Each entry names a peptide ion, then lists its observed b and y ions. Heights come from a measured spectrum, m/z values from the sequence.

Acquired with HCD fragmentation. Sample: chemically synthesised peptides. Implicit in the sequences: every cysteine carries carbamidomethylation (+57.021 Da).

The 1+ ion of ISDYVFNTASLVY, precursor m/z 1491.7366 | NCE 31
| 316.150 | 85 | b3
| 479.214 | 78 | b4
| 578.282 | 100 | b5
| 725.350 | 61 | b6
| 839.393 | 39 | b7
| 940.441 | 38 | b8
| 1011.478 | 36 | b9
| 1098.510 | 27 | b10

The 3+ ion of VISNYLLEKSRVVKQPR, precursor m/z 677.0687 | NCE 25
| 213.160 | 24 | b2
| 613.870 | 8 | y10²⁺
| 670.412 | 16 | y11²⁺
| 726.954 | 16 | y12²⁺
| 808.486 | 8 | y13²⁺
| 865.507 | 12 | y14²⁺
| 909.023 | 100 | y15²⁺
| 965.565 | 8 | y16²⁺

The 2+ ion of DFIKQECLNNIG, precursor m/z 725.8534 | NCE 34
| 189.123 | 20 | y2
| 263.103 | 100 | b2
| 303.166 | 5 | y3
| 376.187 | 25 | b3
| 381.195 | 2 | b6²⁺
| 461.210 | 7 | b7²⁺
| 504.282 | 3 | b4
| 517.752 | 3 | b8²⁺
| 574.774 | 10 | b9²⁺
| 631.795 | 17 | b10²⁺
| 632.340 | 18 | b5
| 688.337 | 8 | b11²⁺
| 761.383 | 24 | b6
| 921.413 | 26 | b7
| 1034.498 | 13 | b8
| 1075.520 | 6 | y9
| 1148.541 | 9 | b9
| 1262.583 | 15 | b10

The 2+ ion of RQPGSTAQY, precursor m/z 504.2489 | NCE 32
| 182.081 | 51 | y1
| 220.124 | 5 | b4²⁺
| 285.167 | 41 | b2
| 310.140 | 10 | y2
| 314.164 | 4 | b6²⁺
| 349.683 | 11 | b7²⁺
| 413.712 | 2 | b8²⁺
| 439.241 | 16 | b4
| 526.273 | 19 | b5
| 627.321 | 72 | b6
| 698.358 | 100 | b7
| 723.331 | 8 | y7
| 826.417 | 68 | b8

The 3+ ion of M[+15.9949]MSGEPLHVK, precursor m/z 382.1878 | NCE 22
| 147.113 | 12 | y1
| 192.124 | 9 | y3²⁺
| 246.181 | 11 | y2
| 279.083 | 19 | b2
| 297.192 | 100 | y5²⁺
| 361.713 | 2 | y6²⁺
| 366.115 | 6 | b3
| 383.240 | 40 | y3
| 390.224 | 19 | y7²⁺
| 423.137 | 12 | b4
| 433.740 | 55 | y8²⁺
| 450.191 | 3 | b8²⁺
| 496.324 | 17 | y4
| 499.260 | 20 | y9²⁺
| 552.179 | 17 | b5
| 593.377 | 83 | y5
| 649.232 | 2 | b6
| 722.420 | 3 | y6
| 762.316 | 2 | b7
| 779.441 | 6 | y7
| 866.473 | 4 | y8

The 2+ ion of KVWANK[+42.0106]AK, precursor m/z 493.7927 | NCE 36
| 147.113 | 23 | y1
| 218.150 | 9 | y2
| 228.171 | 11 | b2
| 287.171 | 17 | y5²⁺
| 388.255 | 26 | y3
| 502.298 | 28 | y4
| 573.336 | 66 | y5
| 759.415 | 100 | y6
| 858.483 | 30 | y7

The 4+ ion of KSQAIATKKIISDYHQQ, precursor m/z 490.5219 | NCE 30
| 147.076 | 38 | y1
| 208.119 | 2 | b4²⁺
| 216.134 | 5 | b2
| 264.661 | 4 | b5²⁺
| 275.135 | 19 | y2
| 288.132 | 5 | y4²⁺
| 344.193 | 15 | b3
| 412.194 | 21 | y3
| 415.230 | 100 | b4
| 420.563 | 3 | y10³⁺
| 454.245 | 14 | y11³⁺
| 462.277 | 10 | b13³⁺
| 477.925 | 7 | y12³⁺
| 478.798 | 16 | b9²⁺
| 528.314 | 33 | b5
| 535.340 | 18 | b10²⁺
| 539.298 | 4 | y14³⁺
| 562.318 | 22 | b15³⁺
| 566.293 | 8 | y9²⁺
| 575.257 | 37 | y4
| 591.882 | 8 | b11²⁺
| 599.351 | 18 | b6
| 605.004 | 18 | b16³⁺
| 610.995 | 16 | y16³⁺
| 630.341 | 12 | y10²⁺
| 680.865 | 24 | y11²⁺
| 690.284 | 24 | y5
| 692.912 | 8 | b13²⁺
| 700.399 | 7 | b7
| 716.383 | 47 | y12²⁺
| 772.925 | 8 | y13²⁺
| 774.443 | 19 | b14²⁺
| 777.316 | 62 | y6
| 808.444 | 19 | y14²⁺
| 828.494 | 8 | b8
| 842.973 | 8 | b15²⁺
| 890.400 | 16 | y7
| 1003.484 | 14 | y8
| 1131.579 | 8 | y9